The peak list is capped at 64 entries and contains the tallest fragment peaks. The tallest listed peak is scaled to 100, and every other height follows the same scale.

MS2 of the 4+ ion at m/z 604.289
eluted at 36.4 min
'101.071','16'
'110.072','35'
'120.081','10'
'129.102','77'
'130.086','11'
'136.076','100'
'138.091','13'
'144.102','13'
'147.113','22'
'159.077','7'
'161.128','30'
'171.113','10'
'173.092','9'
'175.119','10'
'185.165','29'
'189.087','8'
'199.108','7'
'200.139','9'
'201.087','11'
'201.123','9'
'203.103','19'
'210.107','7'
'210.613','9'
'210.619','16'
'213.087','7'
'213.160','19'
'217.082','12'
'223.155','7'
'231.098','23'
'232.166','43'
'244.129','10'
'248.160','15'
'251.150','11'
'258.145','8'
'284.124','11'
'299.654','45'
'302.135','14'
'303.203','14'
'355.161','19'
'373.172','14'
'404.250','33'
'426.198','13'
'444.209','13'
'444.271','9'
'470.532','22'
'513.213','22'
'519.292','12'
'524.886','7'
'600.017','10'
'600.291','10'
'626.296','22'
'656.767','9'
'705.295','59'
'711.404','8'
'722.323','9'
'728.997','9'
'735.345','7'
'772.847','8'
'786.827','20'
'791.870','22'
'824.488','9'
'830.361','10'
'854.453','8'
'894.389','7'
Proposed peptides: {"IVVATSGTLYPTSYHDTDSGSDK": "60%"}
Annotation:
'101.071','16' (unknown)
'110.072','35' (imm H)
'120.081','10' (unknown)
'129.102','77' (y1-H2O+)
'130.086','11' (y1-NH3+)
'136.076','100' (imm Y)
'138.091','13' (unknown)
'144.102','13' (unknown)
'147.113','22' (y1+)
'159.077','7' (unknown)
'161.128','30' (unknown)
'171.113','10' (unknown)
'173.092','9' (unknown)
'175.119','10' (unknown)
'185.165','29' (a2+)
'189.087','8' (unknown)
'199.108','7' (unknown)
'200.139','9' (unknown)
'201.087','11' (unknown)
'201.123','9' (unknown)
'203.103','19' (unknown)
'210.107','7' (unknown)
'210.613','9' (unknown)
'210.619','16' (unknown)
'213.087','7' (unknown)
'213.160','19' (b2+)
'217.082','12' (unknown)
'223.155','7' (unknown)
'231.098','23' (unknown)
'232.166','43' (unknown)
'244.129','10' (y2-H2O+)
'248.160','15' (unknown)
'251.150','11' (unknown)
'258.145','8' (unknown)
'284.124','11' (unknown)
'299.654','45' (unknown)
'302.135','14' (unknown)
'303.203','14' (unknown)
'355.161','19' (unknown)
'373.172','14' (unknown)
'404.250','33' (unknown)
'426.198','13' (unknown)
'444.209','13' (unknown)
'444.271','9' (unknown)
'470.532','22' (y13+++)
'513.213','22' (unknown)
'519.292','12' (unknown)
'524.886','7' (y14+++)
'600.017','10' (unknown)
'600.291','10' (unknown)
'626.296','22' (unknown)
'656.767','9' (y12++)
'705.295','59' (y13++)
'711.404','8' (b8-H2O+)
'722.323','9' (unknown)
'728.997','9' (unknown)
'735.345','7' (unknown)
'772.847','8' (unknown)
'786.827','20' (y14++)
'791.870','22' (unknown)
'824.488','9' (b9-H2O+)
'830.361','10' (unknown)
'854.453','8' (unknown)
'894.389','7' (unknown)

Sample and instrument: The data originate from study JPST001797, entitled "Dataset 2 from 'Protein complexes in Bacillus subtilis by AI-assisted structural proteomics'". Sample source (organism): Bacillus subtilis subsp. subtilis str. 168. Sample details: strain: 168; material: cell debris (insoluble fraction); treatment: in-cell crosslinking with DSSO; fraction: SCX 10. The digesting enzyme was trypsin. Acquired on Q Exactive HF.